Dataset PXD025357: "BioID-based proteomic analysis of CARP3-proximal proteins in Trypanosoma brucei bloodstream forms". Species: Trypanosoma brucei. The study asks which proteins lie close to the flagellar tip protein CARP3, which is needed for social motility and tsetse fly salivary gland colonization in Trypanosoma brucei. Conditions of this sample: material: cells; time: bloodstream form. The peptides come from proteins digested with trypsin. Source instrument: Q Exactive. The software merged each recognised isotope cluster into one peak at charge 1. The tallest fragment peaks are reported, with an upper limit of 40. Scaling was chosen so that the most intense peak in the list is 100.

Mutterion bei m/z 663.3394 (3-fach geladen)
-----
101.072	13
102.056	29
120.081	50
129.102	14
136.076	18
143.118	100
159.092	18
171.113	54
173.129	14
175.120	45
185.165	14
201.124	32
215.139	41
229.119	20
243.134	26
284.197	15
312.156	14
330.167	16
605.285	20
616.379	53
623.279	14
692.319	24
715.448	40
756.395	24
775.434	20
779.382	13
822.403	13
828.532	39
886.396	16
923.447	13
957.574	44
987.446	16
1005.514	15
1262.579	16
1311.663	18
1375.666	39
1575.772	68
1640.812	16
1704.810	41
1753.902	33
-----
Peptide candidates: {"GILESILQFTH(cam)SPM(ox)WR": "more likely than not, 70%", "GILESILQFTH(cam)SPMW(ox)R": "less likely, 15%"}
Protein match: Cilia- and flagella-associated protein 36 (Tb10.70.1130, Q38B23)
Protein positions: 5-20
Taxon: Trypanosoma brucei
Measured neutral mass: 1986.996 Da
Fragment ions (first sequence): 175.120: y1; 605.285: y4; 692.319: y5; 886.396: y6; 987.446: y7; 1262.579: y9; 1375.666: y10; 1575.772: y12; 1704.810: y13; 171.113: b2; 284.197: b3; 822.403: y6-CH4SO; 923.447: y7-CH4SO; 623.279: y9-NH3 2+; 1311.663: y10-CH4SO; 779.382: y12-H2O 2+; 1640.812: y13-CH4SO; 1753.902: y14-CH4SO; 143.118: a2; 173.129: internal SI-CO; 201.124: internal SI; 215.139: internal LE-CO; 243.134: internal LE; 312.156: internal LES-H2O; 330.167: internal LES; 101.072: Imm-Q; 102.056: Imm-E; 120.081: Imm-F; 159.092: Imm-W